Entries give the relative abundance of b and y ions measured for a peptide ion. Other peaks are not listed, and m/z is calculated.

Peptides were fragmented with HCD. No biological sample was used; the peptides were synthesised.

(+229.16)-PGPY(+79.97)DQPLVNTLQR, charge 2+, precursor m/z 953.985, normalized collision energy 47
175.119 [100%] "y1"
303.178 [24%] "y2"
327.223 [3%] "b1"
384.244 [94%] "b2"
416.262 [19%] "y3"
422.256 [3%] "y7(2+)"
481.297 [5%] "b3"
517.309 [13%] "y4"
631.352 [14%] "y5"
724.327 [13%] "b4"
730.421 [8%] "y6"
839.354 [44%] "b5"
843.505 [3%] "y7"
967.412 [36%] "b6"
1064.465 [3%] "b7"
1068.616 [25%] "y9"
1183.643 [3%] "y10"

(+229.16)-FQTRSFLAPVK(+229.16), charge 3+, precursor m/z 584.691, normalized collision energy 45
286.702 [3%] "y3(2+)"
376.276 [100%] "y1"
377.239 [13%] "b1"
381.727 [7%] "b4(2+)"
425.243 [6%] "b5(2+)"
475.344 [21%] "y2"
498.777 [10%] "b6(2+)"
505.297 [18%] "b2"
555.319 [10%] "b7(2+)"
572.397 [45%] "y3"
590.837 [6%] "b8(2+)"
606.345 [15%] "b3"
639.364 [3%] "b9(2+)"
643.434 [15%] "y4"
756.518 [2%] "y5"
762.446 [5%] "b4"
849.478 [3%] "b5"
996.546 [6%] "b6"
1109.630 [5%] "b7"
1180.668 [5%] "b8"
1376.789 [3%] "b10"

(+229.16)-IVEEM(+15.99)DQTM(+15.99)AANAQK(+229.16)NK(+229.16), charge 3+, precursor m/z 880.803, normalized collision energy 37
343.254 [100%] "b1"
376.276 [26%] "y1"
424.292 [3%] "y3(2+)"
442.323 [62%] "b2"
488.321 [5%] "y4(2+)"
490.319 [29%] "y2"
523.840 [9%] "y5(2+)"
571.365 [66%] "b3"
580.861 [8%] "y6(2+)"
616.380 [8%] "y7(2+)"
651.898 [8%] "y8(2+)"
700.408 [59%] "b4"
725.416 [2%] "y9(2+)"
847.443 [5%] "b5"
847.577 [17%] "y3"
897.483 [5%] "y12(2+)"
962.470 [10%] "b6"
975.635 [10%] "y4"
1046.672 [12%] "y5"
1090.529 [3%] "b7"
1160.715 [10%] "y6"
1231.752 [10%] "y7"
1302.789 [6%] "y8"

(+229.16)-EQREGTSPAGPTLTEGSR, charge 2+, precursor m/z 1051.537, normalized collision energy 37
175.119 [63%] "y1"
262.151 [5%] "y2"
319.172 [77%] "y3"
359.213 [23%] "b1"
448.215 [9%] "y4"
487.271 [12%] "b2"
549.263 [12%] "y5"
593.307 [2%] "b9(2+)"
621.817 [9%] "b10(2+)"
643.372 [19%] "b3"
662.347 [9%] "y6"
670.344 [5%] "b11(2+)"
720.868 [21%] "b12(2+)"
730.355 [9%] "y15(2+)"
772.415 [14%] "b4"
777.410 [16%] "b13(2+)"
808.405 [9%] "y16(2+)"
827.934 [12%] "b14(2+)"
829.437 [5%] "b5"
860.447 [12%] "y8"
872.435 [100%] "y17(2+)"
892.455 [19%] "b15(2+)"
917.469 [19%] "y9"
920.966 [14%] "b16(2+)"
930.484 [14%] "b6"
964.482 [26%] "b17(2+)"
988.506 [7%] "y10"
1017.516 [16%] "b7"
1085.559 [49%] "y11"
1114.569 [2%] "b8"
1172.591 [23%] "y12"
1185.606 [12%] "b9"
1242.628 [16%] "b10"
1273.638 [7%] "y13"
1330.660 [30%] "y14"
1440.728 [5%] "b12"
1459.702 [19%] "y15"
1553.812 [2%] "b13"
1783.902 [12%] "b15"
1927.956 [7%] "b17"

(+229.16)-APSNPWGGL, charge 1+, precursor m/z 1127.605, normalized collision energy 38
189.123 [1%] "y2"
246.145 [1%] "y3"
301.207 [100%] "b1"
398.260 [9%] "b2"
432.224 [7%] "y4"
485.292 [22%] "b3"
529.277 [23%] "y5"
599.335 [58%] "b4"
643.320 [2%] "y6"
696.388 [8%] "b5"
827.405 [2%] "y8"
882.467 [4%] "b6"
939.489 [3%] "b7"
996.510 [1%] "b8"

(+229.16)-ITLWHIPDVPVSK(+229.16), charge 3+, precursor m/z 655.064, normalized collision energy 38
330.218 [14%] "y4(2+)"
343.254 [6%] "b1"
376.276 [11%] "y1"
379.752 [2%] "y5(2+)"
440.766 [79%] "b5(2+)"
444.302 [9%] "b2"
463.308 [38%] "y2"
485.792 [2%] "y7(2+)"
497.308 [10%] "b6(2+)"
542.334 [1%] "y8(2+)"
557.386 [40%] "b3"
562.376 [11%] "y3"
603.348 [7%] "b8(2+)"
652.882 [1%] "b9(2+)"
659.429 [100%] "y4"
743.465 [70%] "b4"
758.497 [20%] "y5"
873.524 [4%] "y6"
880.524 [29%] "b5"
970.577 [52%] "y7"
993.608 [8%] "b6"
1083.661 [1%] "y8"

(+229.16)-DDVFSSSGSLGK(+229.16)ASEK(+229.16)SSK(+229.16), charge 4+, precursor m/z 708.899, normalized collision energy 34
345.197 [43%] "b1"
376.276 [27%] "y1"
454.302 [26%] "y4(2+)"
460.224 [100%] "b2"
463.308 [12%] "y2"
517.994 [2%] "y8(3+)"
518.824 [5%] "y5(2+)"
537.001 [12%] "y9(3+)"
550.340 [18%] "y3"
559.292 [42%] "b3"
562.340 [12%] "y6(2+)"
574.696 [9%] "y10(3+)"
597.858 [17%] "y7(2+)"
603.706 [5%] "y11(3+)"
622.714 [8%] "y12(3+)"
651.724 [8%] "y13(3+)"
680.735 [7%] "y14(3+)"
706.361 [23%] "b4"
758.768 [11%] "y16(3+)"
761.753 [2%] "b16(3+)"
776.487 [4%] "y8(2+)"
790.763 [3%] "b17(3+)"
791.791 [10%] "y17(3+)"
793.393 [10%] "b5"
804.998 [18%] "y9(2+)"
819.941 [8%] "b12(2+)"
830.134 [6%] "y18(3+)"
855.459 [6%] "b13(2+)"
861.540 [5%] "y10(2+)"
905.056 [2%] "y11(2+)"
907.598 [3%] "y4"
933.567 [8%] "y12(2+)"
963.496 [5%] "b15(2+)"
977.083 [5%] "y13(2+)"
1020.599 [6%] "y14(2+)"
1024.479 [3%] "b8"
1064.115 [9%] "y15(2+)"
1111.510 [6%] "b9"
1123.672 [5%] "y6"
1137.649 [5%] "y16(2+)"
1194.709 [4%] "y7"

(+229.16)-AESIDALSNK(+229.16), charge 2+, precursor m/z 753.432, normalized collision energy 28
301.207 [20%] "b1"
376.276 [18%] "y1"
430.250 [29%] "b2"
490.319 [15%] "y2"
517.282 [13%] "b3"
577.351 [28%] "y3"
630.366 [18%] "b4"
690.435 [19%] "y4"
745.393 [100%] "b5"
761.472 [76%] "y5"
816.430 [23%] "b6"
876.499 [25%] "y6"
929.514 [23%] "b7"
989.583 [8%] "y7"
1016.546 [7%] "b8"
1076.615 [23%] "y8"
1130.589 [8%] "b9"
1205.657 [11%] "y9"

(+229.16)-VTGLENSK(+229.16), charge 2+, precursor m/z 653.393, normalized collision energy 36
329.239 [69%] "b1"
376.276 [36%] "y1"
430.286 [30%] "b2"
463.308 [22%] "y2"
487.308 [16%] "b3"
577.351 [36%] "y3"
600.392 [21%] "b4"
706.393 [26%] "y4"
729.434 [25%] "b5"
819.477 [7%] "y5"
843.477 [13%] "b6"
876.499 [46%] "y6"
930.509 [8%] "b7"
977.547 [100%] "y7"

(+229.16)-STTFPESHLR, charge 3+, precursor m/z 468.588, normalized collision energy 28
175.119 [5%] "y1"
213.135 [3%] "y3(2+)"
256.651 [7%] "y4(2+)"
288.203 [5%] "y2"
317.202 [2%] "b1"
369.698 [100%] "y6(2+)"
418.250 [9%] "b2"
425.262 [8%] "y3"
443.233 [6%] "y7(2+)"
512.294 [37%] "y4"
519.298 [93%] "b3"
558.780 [1%] "b8(2+)"
641.337 [27%] "y5"
666.366 [54%] "b4"
738.389 [75%] "y6"
885.458 [2%] "y7"
892.461 [2%] "b6"
979.493 [1%] "b7"

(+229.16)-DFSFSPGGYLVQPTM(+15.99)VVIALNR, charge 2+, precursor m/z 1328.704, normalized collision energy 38
175.119 [19%] "y1"
289.162 [7%] "y2"
345.197 [72%] "b1"
402.246 [7%] "y3"
473.283 [17%] "y4"
492.266 [43%] "b2"
579.298 [72%] "b3"
586.367 [14%] "y5"
685.436 [12%] "y6"
726.366 [65%] "b4"
784.504 [6%] "y7"
813.398 [100%] "b5"
967.472 [10%] "b7"
1024.494 [16%] "b8"
1129.640 [8%] "y10"
1187.557 [24%] "b9"
1257.698 [4%] "y11"
1300.641 [24%] "b10"
1399.710 [16%] "b11"
1527.768 [10%] "b12"